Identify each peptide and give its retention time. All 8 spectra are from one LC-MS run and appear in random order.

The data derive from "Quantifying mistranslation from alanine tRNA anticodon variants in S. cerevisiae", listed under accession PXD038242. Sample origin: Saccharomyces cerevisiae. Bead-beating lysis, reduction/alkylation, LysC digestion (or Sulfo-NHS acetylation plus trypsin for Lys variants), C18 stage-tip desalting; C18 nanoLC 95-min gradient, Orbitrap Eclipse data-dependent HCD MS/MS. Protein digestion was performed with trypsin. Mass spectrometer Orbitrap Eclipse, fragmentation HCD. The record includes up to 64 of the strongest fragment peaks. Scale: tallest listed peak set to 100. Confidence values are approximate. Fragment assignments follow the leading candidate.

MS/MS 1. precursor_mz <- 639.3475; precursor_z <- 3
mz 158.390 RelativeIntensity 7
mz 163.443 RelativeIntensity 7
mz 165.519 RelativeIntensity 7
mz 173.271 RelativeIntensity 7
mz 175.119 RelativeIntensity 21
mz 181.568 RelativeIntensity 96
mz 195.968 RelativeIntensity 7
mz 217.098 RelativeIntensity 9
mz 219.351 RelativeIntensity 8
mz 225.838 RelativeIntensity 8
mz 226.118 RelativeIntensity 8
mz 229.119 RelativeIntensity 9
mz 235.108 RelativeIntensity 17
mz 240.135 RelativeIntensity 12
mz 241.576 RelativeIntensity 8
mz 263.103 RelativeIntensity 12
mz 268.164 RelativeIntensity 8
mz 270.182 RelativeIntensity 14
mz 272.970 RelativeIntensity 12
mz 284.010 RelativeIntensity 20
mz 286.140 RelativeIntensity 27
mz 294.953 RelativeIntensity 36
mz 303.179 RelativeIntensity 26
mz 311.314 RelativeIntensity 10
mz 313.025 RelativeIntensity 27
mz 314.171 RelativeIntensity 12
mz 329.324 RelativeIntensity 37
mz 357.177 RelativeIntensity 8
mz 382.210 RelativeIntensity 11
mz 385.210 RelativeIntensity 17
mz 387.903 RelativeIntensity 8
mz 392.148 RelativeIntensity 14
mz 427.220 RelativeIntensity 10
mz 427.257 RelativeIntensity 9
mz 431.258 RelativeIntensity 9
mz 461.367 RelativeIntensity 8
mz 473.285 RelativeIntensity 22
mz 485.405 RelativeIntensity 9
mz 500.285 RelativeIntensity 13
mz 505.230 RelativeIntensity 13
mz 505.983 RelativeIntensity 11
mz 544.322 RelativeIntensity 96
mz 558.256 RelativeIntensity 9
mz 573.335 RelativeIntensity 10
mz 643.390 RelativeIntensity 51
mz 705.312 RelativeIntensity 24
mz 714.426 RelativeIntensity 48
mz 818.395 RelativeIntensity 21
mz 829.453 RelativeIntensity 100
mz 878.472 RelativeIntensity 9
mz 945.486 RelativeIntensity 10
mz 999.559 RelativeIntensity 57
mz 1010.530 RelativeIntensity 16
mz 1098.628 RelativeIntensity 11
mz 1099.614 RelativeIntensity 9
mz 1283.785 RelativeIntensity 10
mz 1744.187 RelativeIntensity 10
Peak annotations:
829.453  y8
544.322  y5
999.559  y9
643.390  y6
714.426  y7
286.140  int(K(+42.01)D)
303.179  y3
705.312  b6
473.285  y4
175.119  y1
818.395  b7
385.210  int(VK(+42.01)D)
235.108  a2
270.182  int(VK(+42.01))
392.148  b3
500.285  y9++
505.230  b4
314.171  int(LEA)
263.103  b2
1098.628  y10
427.257  int(LEAL)
357.177  int(K(+42.01)DA)
Proposed sequence: FDELEALVK(+42.01)DAVAK(+42.01)GAR - 0.90
RT (min): 96.8

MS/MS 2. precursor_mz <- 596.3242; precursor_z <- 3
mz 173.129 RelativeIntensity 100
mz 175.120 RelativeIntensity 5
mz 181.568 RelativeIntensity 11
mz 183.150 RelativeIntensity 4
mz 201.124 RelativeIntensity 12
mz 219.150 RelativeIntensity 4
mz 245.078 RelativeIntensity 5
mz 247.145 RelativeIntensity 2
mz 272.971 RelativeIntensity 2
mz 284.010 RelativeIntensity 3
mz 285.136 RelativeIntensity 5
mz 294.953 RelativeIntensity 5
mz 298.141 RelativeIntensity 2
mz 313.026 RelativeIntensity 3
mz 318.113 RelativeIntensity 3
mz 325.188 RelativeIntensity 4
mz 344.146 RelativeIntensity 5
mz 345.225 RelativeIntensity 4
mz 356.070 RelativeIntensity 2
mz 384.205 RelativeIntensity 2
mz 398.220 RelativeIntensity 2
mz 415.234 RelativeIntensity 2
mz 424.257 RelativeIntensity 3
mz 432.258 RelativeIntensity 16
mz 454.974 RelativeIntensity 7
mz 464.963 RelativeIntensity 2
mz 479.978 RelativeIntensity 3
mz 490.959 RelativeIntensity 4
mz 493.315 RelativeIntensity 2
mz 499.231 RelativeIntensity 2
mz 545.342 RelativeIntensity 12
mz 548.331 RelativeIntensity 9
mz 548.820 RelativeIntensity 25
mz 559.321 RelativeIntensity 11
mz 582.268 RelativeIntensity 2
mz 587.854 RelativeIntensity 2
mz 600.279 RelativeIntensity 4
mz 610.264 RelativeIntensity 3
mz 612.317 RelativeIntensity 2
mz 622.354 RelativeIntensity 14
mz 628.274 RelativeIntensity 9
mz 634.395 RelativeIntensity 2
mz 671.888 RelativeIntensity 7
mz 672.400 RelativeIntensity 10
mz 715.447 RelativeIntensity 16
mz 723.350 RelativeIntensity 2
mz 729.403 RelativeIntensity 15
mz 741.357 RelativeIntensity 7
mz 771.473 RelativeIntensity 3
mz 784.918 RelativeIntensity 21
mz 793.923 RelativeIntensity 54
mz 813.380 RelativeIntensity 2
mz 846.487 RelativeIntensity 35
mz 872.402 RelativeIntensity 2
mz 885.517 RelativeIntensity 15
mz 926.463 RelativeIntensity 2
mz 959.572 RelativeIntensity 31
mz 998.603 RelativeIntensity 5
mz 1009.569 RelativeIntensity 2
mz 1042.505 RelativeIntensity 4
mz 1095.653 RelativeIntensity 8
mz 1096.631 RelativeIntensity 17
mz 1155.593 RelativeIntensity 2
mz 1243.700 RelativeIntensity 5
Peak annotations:
173.129  a2
793.923  y12++
846.487  y6
959.572  y7
548.820  y8++
784.918  y12-H2O++
1096.631  y8
432.258  y3
715.447  y5
729.403  y11++
622.354  y9++
545.342  y4
201.124  b2
671.888  y10++
344.146  int(EDV)
175.120  y1
1243.700  y9
245.078  int(ED)
285.136  int(FH)
345.225  y2
219.150  int(VF-CO)
415.234  y3-NH3
384.205  int(VFH)
247.145  int(VF)
499.231  int(DVFH)
398.220  int(FHL)
Proposed sequence: SIEDVFHLMK(+42.01)ISK(+42.01)R - 0.90
RT (min): 85.0

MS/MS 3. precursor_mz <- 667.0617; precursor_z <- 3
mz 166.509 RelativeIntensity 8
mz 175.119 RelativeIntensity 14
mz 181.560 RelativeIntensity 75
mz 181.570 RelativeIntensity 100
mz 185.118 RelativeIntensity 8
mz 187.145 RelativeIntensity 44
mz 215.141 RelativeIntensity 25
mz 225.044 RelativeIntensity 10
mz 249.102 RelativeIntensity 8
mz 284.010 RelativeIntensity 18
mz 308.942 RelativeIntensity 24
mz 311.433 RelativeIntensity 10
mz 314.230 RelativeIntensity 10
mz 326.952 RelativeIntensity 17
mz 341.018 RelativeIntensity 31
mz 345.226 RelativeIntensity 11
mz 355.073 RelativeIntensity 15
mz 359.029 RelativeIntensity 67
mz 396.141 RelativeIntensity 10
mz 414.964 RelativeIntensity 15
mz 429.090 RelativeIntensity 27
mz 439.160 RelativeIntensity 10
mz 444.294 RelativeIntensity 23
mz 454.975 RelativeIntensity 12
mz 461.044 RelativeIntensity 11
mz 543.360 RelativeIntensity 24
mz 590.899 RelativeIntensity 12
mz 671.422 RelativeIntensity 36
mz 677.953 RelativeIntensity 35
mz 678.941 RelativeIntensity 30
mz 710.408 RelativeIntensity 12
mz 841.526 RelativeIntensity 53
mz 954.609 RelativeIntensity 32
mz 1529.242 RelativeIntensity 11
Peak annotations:
841.526  y6
187.145  a2
671.422  y5
954.609  y7
215.141  b2
543.360  y4
444.294  y3
175.119  y1
710.408  b7-H2O
345.226  y2
Proposed sequence: TLATDILM(+15.99)GLLK(+42.01)QVVK(+42.01)R - 0.90
RT (min): 109.0

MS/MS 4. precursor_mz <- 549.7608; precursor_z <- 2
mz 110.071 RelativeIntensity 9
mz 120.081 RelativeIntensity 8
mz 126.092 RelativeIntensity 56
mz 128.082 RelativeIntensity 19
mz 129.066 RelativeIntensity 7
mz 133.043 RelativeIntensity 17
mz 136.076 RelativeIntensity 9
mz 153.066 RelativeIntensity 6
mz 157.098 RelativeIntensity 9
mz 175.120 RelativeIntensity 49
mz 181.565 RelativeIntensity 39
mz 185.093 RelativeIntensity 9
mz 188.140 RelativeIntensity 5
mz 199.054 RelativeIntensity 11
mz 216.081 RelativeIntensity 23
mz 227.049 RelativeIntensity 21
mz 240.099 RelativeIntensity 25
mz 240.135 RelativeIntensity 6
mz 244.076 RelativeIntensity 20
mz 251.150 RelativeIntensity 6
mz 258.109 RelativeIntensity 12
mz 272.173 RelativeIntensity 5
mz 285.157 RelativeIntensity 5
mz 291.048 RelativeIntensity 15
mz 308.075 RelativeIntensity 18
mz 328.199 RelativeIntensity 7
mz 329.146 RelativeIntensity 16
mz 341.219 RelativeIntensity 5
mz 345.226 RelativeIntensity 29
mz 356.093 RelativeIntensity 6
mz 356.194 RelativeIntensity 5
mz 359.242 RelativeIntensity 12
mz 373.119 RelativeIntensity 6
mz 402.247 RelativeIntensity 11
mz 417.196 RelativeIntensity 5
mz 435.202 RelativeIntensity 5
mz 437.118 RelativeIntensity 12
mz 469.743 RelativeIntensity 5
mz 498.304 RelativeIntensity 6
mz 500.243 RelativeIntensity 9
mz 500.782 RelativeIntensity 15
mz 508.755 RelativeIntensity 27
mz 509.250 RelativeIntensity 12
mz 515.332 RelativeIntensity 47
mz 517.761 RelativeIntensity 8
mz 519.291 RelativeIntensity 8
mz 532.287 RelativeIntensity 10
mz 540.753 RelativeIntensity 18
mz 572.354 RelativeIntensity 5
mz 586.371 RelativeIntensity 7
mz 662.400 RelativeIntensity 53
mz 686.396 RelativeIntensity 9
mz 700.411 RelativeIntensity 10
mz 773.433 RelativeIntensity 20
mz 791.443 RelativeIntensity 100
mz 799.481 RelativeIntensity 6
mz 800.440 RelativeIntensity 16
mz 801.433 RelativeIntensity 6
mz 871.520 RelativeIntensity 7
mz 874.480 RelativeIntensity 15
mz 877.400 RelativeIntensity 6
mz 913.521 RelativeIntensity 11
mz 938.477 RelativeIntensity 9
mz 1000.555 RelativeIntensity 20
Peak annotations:
791.443  y5
126.092  imm K(ac)-NH3
662.400  y4
175.120  y1
515.332  y3
345.226  y2
244.076  b2-CH4SO
773.433  y5-H2O
308.075  b2
540.753  parent-H2O++
133.043  a1
874.480  y6-CH4SO
437.118  b3
938.477  y6
120.081  imm F
517.761  parent-CH4SO++
328.199  y2-NH3
373.119  b3-CH4SO
498.304  y3-NH3
341.219  int(K(+42.01)K(+42.01))
469.743  y6++
Proposed sequence: C(+57.02)M(+15.99)EFK(+42.01)K(+42.01)R - 0.90
RT (min): 26.0

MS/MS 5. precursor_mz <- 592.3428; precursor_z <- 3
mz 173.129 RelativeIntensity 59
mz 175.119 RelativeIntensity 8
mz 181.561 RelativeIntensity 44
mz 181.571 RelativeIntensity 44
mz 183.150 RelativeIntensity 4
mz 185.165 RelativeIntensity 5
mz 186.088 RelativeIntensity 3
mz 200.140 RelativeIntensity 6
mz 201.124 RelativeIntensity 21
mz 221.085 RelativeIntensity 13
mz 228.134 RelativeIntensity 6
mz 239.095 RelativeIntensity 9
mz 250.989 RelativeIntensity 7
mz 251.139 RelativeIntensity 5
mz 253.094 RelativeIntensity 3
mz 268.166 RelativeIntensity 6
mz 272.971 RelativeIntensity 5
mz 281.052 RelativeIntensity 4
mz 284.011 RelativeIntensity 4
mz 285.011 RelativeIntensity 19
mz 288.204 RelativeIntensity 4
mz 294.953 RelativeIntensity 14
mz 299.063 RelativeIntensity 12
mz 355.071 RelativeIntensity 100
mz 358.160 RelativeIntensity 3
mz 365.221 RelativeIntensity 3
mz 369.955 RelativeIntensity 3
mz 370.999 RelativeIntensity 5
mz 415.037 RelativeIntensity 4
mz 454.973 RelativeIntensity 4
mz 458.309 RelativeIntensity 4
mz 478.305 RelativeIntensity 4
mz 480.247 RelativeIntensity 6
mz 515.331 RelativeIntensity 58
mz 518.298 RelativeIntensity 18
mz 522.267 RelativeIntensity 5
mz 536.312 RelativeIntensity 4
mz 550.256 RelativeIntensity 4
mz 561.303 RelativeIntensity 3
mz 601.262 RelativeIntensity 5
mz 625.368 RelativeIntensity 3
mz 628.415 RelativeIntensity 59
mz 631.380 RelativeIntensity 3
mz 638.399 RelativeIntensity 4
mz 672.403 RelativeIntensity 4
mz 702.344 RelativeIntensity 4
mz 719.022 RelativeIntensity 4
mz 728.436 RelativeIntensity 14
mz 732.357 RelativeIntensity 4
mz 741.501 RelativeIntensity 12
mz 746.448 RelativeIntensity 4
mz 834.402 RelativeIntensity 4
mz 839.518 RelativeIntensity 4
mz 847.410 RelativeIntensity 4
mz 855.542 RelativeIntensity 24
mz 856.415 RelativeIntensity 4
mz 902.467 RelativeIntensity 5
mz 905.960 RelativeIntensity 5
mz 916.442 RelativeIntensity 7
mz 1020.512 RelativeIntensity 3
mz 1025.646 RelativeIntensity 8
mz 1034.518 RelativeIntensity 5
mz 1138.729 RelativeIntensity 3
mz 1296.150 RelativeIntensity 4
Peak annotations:
628.415  y5
173.129  a2
515.331  y4
855.542  y7
201.124  b2
741.501  y6
175.119  y1
1025.646  y8
1034.518  b9
902.467  b8-H2O
732.357  b7-H2O
288.204  y2
458.309  y3
550.256  b5
1138.729  y9
Proposed sequence: TVFDSSLK(+42.01)NIIGK(+42.01)IR - 0.90
RT (min): 91.9

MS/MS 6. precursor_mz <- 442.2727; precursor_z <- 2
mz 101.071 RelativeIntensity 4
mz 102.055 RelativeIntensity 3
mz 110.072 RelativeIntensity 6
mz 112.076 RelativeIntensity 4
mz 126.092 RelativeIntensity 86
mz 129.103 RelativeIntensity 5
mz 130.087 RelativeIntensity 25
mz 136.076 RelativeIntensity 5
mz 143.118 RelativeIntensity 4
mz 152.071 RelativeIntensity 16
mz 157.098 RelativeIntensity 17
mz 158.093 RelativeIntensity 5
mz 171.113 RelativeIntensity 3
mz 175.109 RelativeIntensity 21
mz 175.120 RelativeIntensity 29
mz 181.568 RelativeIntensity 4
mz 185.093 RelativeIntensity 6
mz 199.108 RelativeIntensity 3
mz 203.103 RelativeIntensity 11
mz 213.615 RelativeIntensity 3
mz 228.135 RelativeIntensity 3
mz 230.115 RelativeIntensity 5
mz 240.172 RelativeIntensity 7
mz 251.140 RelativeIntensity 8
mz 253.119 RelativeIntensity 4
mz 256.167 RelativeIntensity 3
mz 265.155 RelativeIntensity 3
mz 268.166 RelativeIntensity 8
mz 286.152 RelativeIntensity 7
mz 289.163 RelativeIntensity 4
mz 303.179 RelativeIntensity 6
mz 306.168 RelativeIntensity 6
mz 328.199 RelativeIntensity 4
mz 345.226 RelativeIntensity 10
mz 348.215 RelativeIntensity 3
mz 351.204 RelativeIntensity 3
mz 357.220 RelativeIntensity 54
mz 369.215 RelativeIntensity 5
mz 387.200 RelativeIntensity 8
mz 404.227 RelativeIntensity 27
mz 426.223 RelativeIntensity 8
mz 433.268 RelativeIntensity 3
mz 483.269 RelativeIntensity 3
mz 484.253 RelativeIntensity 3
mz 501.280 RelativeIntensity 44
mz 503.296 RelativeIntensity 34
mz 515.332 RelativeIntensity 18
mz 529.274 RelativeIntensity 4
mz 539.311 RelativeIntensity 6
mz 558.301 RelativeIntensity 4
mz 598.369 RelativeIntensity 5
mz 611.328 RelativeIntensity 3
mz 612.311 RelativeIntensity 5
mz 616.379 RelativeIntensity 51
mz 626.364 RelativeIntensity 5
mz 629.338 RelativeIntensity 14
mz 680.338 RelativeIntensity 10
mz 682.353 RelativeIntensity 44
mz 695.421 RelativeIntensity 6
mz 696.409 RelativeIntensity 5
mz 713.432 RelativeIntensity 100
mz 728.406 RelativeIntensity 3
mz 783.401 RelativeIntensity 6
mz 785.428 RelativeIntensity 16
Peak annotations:
713.432  y5
126.092  imm K(ac)-NH3
357.220  y5++
616.379  y4
175.120  y1
515.332  y3
345.226  y2
268.166  b3
240.172  a3
695.421  y5-H2O
696.409  y5-NH3
598.369  y4-H2O
369.215  b4
158.093  y1-NH3
328.199  y2-NH3
143.118  a2
351.204  b4-H2O
171.113  b2
348.215  y5-H2O++
433.268  parent-H2O++
Proposed sequence: AVPTK(+42.01)K(+42.01)R - 0.90
RT (min): 12.6

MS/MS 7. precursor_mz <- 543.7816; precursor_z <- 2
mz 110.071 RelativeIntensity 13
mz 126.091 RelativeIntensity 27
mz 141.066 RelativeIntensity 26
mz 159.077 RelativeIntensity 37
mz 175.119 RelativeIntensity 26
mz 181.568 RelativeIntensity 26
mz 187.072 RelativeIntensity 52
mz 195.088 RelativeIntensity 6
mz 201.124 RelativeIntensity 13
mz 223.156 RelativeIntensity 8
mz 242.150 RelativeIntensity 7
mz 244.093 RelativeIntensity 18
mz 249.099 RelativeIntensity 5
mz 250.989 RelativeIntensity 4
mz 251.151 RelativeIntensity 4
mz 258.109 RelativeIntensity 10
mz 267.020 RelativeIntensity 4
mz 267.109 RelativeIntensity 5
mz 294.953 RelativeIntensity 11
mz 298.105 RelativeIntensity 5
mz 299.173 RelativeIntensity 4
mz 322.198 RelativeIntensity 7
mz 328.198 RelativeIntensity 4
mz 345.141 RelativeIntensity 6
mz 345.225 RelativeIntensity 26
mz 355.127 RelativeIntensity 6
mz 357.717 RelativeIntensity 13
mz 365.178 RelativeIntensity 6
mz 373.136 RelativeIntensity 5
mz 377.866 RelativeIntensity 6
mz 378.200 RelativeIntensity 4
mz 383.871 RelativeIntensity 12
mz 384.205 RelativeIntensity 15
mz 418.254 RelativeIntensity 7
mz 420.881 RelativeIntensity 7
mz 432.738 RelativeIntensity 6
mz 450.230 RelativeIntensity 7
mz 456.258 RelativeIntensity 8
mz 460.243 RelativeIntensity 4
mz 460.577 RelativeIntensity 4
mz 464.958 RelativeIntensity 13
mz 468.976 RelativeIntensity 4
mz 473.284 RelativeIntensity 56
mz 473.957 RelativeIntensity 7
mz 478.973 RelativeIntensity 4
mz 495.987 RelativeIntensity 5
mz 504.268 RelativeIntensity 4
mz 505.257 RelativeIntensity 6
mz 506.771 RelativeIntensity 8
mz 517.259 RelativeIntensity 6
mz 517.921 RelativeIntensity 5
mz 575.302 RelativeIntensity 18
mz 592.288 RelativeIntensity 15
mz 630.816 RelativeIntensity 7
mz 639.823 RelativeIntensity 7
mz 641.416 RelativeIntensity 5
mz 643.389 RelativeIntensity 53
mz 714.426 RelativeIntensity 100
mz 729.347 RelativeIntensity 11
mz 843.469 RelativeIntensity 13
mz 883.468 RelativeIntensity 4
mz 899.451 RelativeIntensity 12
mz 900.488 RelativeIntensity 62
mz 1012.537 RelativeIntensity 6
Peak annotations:
714.426  y5
900.488  y7
473.284  y3
643.389  y4
187.072  b2
159.077  a2
126.091  imm K(ac)-NH3
175.119  y1
345.225  y2
244.093  b3
843.469  y6
357.717  y5++
258.109  int(GEA)
456.258  y3-NH3
322.198  y4++
242.150  int(AK(+42.01))
355.127  b4-H2O
345.141  a4
373.136  b4
883.468  y7-NH3
299.173  int(K(+42.01)Q)
328.198  y2-NH3
Proposed sequence: GEGEAK(+42.01)QK(+42.01)R - 0.90
RT (min): 10.7

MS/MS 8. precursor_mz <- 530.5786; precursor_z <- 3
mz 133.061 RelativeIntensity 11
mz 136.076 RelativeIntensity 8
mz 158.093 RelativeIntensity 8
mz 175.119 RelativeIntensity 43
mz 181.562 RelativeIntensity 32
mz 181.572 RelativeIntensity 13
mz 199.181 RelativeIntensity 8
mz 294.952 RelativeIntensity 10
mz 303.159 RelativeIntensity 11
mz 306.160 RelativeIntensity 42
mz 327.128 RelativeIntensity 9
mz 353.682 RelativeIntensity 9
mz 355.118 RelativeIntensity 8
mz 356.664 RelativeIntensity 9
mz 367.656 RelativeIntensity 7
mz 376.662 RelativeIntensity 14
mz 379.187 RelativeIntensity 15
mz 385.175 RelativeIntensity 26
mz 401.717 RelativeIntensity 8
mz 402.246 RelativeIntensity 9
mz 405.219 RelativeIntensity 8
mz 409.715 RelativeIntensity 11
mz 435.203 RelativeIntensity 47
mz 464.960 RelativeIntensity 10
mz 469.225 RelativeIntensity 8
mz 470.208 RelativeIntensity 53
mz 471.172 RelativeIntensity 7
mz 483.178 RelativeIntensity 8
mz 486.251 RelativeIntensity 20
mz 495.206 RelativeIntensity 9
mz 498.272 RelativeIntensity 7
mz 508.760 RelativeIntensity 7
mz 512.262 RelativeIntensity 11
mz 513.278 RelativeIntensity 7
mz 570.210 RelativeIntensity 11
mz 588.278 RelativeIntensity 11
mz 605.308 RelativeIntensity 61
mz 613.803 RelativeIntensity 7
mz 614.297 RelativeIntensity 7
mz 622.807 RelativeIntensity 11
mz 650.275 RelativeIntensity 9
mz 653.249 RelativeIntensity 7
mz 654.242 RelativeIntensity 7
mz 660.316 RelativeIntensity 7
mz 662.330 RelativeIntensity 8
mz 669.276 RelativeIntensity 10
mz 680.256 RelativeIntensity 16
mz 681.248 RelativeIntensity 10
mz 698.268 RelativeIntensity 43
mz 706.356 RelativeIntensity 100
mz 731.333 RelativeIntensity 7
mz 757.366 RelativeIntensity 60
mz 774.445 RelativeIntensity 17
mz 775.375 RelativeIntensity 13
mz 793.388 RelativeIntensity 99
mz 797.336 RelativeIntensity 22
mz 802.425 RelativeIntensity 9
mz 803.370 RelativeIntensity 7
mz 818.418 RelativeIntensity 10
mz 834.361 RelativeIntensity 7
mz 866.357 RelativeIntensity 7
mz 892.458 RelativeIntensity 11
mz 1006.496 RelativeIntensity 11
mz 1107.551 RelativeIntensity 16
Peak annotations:
706.356  y5
793.388  y6
605.308  y4
435.203  y3
698.268  b7
175.119  y1
306.160  y2
797.336  b8
680.256  b7-H2O
1107.551  y9
775.375  y6-H2O
622.807  y10++
892.458  y7
303.159  y4++
1006.496  y8
588.278  y4-NH3
681.248  b7-NH3
353.682  y5++
355.118  int(GC(+57.02)H)
158.093  a3
483.178  b5
731.333  y12++
866.357  b9-H2O
614.297  y10-NH3++
613.803  y10-H2O++
Proposed sequence: GAGC(+57.02)HTNVSTK(+42.01)EMR - 0.99
RT (min): 15.8